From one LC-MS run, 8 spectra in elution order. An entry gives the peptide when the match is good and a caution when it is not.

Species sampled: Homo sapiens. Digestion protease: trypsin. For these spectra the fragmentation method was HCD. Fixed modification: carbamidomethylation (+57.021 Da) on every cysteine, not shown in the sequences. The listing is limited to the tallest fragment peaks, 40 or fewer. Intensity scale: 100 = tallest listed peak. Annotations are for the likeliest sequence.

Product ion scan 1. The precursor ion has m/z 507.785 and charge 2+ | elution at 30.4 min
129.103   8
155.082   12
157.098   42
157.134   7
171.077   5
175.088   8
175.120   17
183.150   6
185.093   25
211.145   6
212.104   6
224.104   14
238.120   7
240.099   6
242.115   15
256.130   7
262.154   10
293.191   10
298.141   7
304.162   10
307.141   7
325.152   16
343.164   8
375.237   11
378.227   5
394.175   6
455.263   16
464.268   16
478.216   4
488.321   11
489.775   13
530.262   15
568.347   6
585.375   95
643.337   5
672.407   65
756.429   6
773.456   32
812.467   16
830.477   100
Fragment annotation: 155.082 = PG internal, 157.098 = a2, 175.120 = y1, 183.150 = PL-CO internal, 185.093 = b2, 211.145 = PL internal, 224.104 = b3-H2O, 238.120 = PGT-H2O internal, 242.115 = b3, 256.130 = PGT internal, 262.154 = y2, 293.191 = y5(2+), 325.152 = b4-H2O, 343.164 = b4, 375.237 = y3, 378.227 = y7-H2O(2+), 455.263 = y9-H2O(2+), 464.268 = y9(2+), 488.321 = y4, 568.347 = y5-NH3, 585.375 = y5, 672.407 = y6, 756.429 = y7-NH3, 773.456 = y7, 812.467 = y8-H2O, 830.477 = y8
Top hit: SPGTSPLLSR [99%]
PTMs: none

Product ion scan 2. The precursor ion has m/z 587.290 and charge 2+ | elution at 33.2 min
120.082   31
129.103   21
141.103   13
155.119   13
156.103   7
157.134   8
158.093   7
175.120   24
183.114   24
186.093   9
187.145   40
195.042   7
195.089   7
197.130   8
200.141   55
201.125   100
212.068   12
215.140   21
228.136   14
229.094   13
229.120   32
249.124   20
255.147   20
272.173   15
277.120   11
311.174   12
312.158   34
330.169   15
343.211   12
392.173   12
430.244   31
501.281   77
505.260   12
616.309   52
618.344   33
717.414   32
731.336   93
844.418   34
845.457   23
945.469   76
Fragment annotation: 158.093 = y1-NH3, 175.120 = y1, 187.145 = IT-CO internal, 197.130 = IT-H2O internal, 201.125 = a2, 215.140 = IT internal, 229.120 = b2, 255.147 = y2-NH3, 272.173 = y2, 312.158 = b3-H2O, 330.169 = b3, 343.211 = y3, 430.244 = y4, 501.281 = y5, 616.309 = y6, 731.336 = y7, 844.418 = y8, 945.469 = y9
Top hit: N[Deamidated]ITLDDASAPR [90%]
PTMs: deamidation on N1

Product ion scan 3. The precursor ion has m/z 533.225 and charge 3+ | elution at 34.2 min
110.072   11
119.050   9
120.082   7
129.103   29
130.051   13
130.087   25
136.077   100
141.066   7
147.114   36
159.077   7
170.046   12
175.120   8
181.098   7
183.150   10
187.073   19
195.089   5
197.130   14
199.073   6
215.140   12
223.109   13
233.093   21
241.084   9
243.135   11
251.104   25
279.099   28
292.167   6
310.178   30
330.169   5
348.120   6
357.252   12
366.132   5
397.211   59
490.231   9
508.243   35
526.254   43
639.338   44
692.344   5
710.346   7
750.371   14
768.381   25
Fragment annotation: 129.103 = y1-H2O, 130.087 = y1-NH3, 136.077 = imm(Y), 147.114 = y1, 159.077 = GE-CO internal, 187.073 = GE internal, 215.140 = EL-CO internal, 243.135 = EL internal, 251.104 = a2, 279.099 = b2, 292.167 = y2-H2O, 310.178 = y2, 330.169 = LES internal, 348.120 = YN[Deamidated]S-H2O internal, 366.132 = YN[Deamidated]S internal, 397.211 = y3, 508.243 = y4-H2O, 526.254 = y4, 639.338 = y5, 750.371 = y6-H2O, 768.381 = y6
Top hit: YDYN[Deamidated]SGEELESYK [99%]
PTMs: deamidation on N4

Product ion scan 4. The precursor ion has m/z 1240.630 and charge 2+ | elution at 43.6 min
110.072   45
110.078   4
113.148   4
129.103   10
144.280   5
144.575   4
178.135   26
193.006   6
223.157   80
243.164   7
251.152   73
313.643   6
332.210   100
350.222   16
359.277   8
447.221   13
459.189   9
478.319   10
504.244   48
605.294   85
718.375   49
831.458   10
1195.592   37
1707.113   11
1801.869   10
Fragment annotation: 110.072 = imm(H), 129.103 = y1-H2O, 223.157 = a2, 251.152 = b2, 332.210 = b3-H2O, 350.222 = b3, 447.221 = y4, 478.319 = b4, 504.244 = y5, 605.294 = y6, 718.375 = y7, 831.458 = y8, 1195.592 = y11
Top hit: HIVKTVDFTQDSNYLLTGGQDK with an M+1 precursor [85%]; or another sequence or form [15%]
PTMs: none

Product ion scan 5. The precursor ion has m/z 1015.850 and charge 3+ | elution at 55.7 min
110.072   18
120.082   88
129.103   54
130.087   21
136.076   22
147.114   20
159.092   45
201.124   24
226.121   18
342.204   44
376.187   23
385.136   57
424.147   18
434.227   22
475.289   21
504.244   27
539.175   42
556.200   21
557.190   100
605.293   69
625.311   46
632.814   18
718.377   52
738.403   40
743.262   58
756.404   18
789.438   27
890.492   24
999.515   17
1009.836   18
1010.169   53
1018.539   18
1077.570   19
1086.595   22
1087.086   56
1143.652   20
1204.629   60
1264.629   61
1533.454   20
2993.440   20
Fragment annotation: 110.072 = imm(H), 120.082 = imm(F), 129.103 = y1-H2O, 130.087 = y1-NH3, 147.114 = y1, 159.092 = imm(W), 385.136 = b4-NH3, 434.227 = y4, 556.200 = b6-H2O, 557.190 = b6-NH3, 743.262 = b7-NH3, 789.438 = y7, 890.492 = y8, 1009.836 = p-NH3(3+), 1010.169 = p-NH3(3+) isotope, 1018.539 = y10, 1077.570 = y21-H2O(2+), 1086.595 = y21(2+), 1204.629 = y11
Top hit: QGDTGDWIGTFLGHKGAVWGATLNKDATK with an M+1 precursor [90%]
PTMs: none

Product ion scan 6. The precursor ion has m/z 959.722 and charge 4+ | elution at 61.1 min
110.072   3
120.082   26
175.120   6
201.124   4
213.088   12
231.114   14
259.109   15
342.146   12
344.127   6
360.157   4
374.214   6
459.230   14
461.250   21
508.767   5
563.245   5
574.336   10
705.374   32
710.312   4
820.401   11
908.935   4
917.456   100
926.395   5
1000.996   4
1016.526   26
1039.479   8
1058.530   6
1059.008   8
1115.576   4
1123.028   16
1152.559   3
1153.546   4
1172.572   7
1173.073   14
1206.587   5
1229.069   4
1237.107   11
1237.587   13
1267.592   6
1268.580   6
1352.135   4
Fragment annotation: 110.072 = imm(H), 120.082 = imm(F), 175.120 = y1, 201.124 = TV internal, 213.088 = PD internal, 344.127 = PDM internal, 374.214 = y3, 459.230 = y8(2+), 461.250 = y4, 508.767 = y9(2+), 563.245 = b4, 574.336 = y5, 705.374 = y6, 710.312 = b5, 820.401 = y7, 908.935 = b15(2+), 917.456 = y8, 926.395 = b7, 1000.996 = b17(2+), 1016.526 = y9, 1039.479 = b8, 1123.028 = b19(2+), 1152.559 = b9, 1172.572 = b20(2+), 1173.073 = b20(2+) isotope, 1267.592 = b10, 1352.135 = b23-H2O(2+)
Top hit: MFFHFSEILDGNQLHIADEVEFTVVPDMLSAQR [99%]
PTMs: none

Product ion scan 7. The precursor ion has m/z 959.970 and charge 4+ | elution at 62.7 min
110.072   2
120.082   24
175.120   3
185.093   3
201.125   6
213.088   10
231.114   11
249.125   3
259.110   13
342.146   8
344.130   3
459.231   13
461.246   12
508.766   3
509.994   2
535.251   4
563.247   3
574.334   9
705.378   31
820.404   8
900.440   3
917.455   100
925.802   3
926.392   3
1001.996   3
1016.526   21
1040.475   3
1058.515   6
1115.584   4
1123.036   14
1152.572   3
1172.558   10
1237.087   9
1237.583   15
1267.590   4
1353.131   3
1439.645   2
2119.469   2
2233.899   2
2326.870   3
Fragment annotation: 110.072 = imm(H), 120.082 = imm(F), 175.120 = y1, 185.093 = PD-CO internal, 201.125 = TV internal, 213.088 = PD internal, 231.114 = FT-H2O internal, 249.125 = FT internal, 344.130 = PDM internal, 459.231 = y8(2+), 461.246 = y4, 508.766 = y9(2+), 535.251 = a4, 563.247 = b4, 574.334 = y5, 705.378 = y6, 820.404 = y7, 917.455 = y8, 926.392 = b7, 1001.996 = y18-NH3(2+), 1016.526 = y9, 1058.515 = b18(2+), 1123.036 = b19(2+), 1152.572 = b9, 1172.558 = b20(2+), 1237.087 = b21(2+), 1237.583 = b21(2+) isotope, 1267.590 = b10
Top hit: MFFHFSEILDGNQLHIADEVEFTVVPDMLSAQR with an M+1 precursor [90%]
PTMs: none

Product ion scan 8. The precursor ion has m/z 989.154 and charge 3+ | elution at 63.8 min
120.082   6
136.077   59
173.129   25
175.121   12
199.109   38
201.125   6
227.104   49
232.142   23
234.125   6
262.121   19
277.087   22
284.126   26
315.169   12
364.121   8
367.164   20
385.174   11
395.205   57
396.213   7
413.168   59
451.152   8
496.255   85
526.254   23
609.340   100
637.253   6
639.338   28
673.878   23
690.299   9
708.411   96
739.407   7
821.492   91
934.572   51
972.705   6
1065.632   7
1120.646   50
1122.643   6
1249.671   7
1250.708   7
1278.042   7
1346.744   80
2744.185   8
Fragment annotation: 120.082 = imm(F), 136.077 = imm(Y), 173.129 = a2, 175.121 = y1, 199.109 = PE-CO internal, 201.125 = b2, 227.104 = PE internal, 232.142 = y2, 234.125 = NF-CO internal, 262.121 = NF internal, 277.087 = M[Oxidation]E internal, 284.126 = PEG internal, 315.169 = b3, 364.121 = SM[Oxidation]E internal, 395.205 = y3, 413.168 = PEGE internal, 451.152 = SSM[Oxidation]E internal, 496.255 = y4, 526.254 = PEGEI internal, 609.340 = y5, 639.338 = PEGEIL internal, 673.878 = y12(2+), 690.299 = b6-NH3, 708.411 = y6, 821.492 = y7, 934.572 = y8, 1120.646 = y10, 1346.744 = y12
Top hit: SLNFNMSVSSM[Oxidation]EYIPEGEILVITYGR [75%]; or SLNFNM[Oxidation]SVSSMEYIPEGEILVITYGR [20%]